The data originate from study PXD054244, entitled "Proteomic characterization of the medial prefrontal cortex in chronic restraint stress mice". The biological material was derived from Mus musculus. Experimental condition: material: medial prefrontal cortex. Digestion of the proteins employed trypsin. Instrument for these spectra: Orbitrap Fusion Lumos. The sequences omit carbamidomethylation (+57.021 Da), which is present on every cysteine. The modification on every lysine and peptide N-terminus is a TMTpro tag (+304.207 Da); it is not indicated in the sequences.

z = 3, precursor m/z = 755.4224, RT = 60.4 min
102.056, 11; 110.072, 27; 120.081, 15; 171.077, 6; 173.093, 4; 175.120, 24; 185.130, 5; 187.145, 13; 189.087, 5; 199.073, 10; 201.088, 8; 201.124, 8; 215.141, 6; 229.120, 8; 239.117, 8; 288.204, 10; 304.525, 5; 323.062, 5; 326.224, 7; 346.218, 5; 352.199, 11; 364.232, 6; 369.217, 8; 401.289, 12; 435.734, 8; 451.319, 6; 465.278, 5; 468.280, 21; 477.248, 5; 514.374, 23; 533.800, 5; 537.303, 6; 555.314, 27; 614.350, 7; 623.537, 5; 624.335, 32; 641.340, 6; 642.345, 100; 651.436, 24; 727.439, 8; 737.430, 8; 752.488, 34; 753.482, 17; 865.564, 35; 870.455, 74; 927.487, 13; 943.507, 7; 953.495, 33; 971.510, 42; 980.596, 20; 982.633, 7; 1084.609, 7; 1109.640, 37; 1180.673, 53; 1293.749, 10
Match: YSSIDTLAEDLTHLLIR
Probability: 0.99
Alternative assignments: n/a
Modified residues: only the fixed ones | Elemental formula: C95[13C]7H167N23[15N]2O32 | Monoisotopic mass: 2263.2385 Da | Protein: Mitoguardin 1 (Miga1, Q4QQM5) | Protein positions: 546-562 | Species: Mus musculus | Observed mass: 2263.245 Da | Stretches of unproven order: I4-D5
Ion assignments:
imm. E: 102.056
imm. H: 110.072
internal-AE-CO: 173.093
y1: 175.120
internal-LA: 185.130
internal-TL-CO: 187.145
internal-AE: 201.088
internal-SI: 201.124
internal-TL: 215.141
internal-ID: 229.120
internal-TH: 239.117
y2: 288.204
y5^2: 326.224
internal-LTH: 352.199
y3: 401.289
b1: 468.280
y4: 514.374
b2-H2O: 537.303
b2: 555.314
a3: 614.350
b3-H2O: 624.335
b3: 642.345
y5: 651.436
b4-H2O: 737.430
y6: 752.488
y7: 865.564
b5: 870.455
a6: 943.507
b6-H2O: 953.495
b6: 971.510
y8: 980.596
y9: 1109.640
y10: 1180.673
y11: 1293.749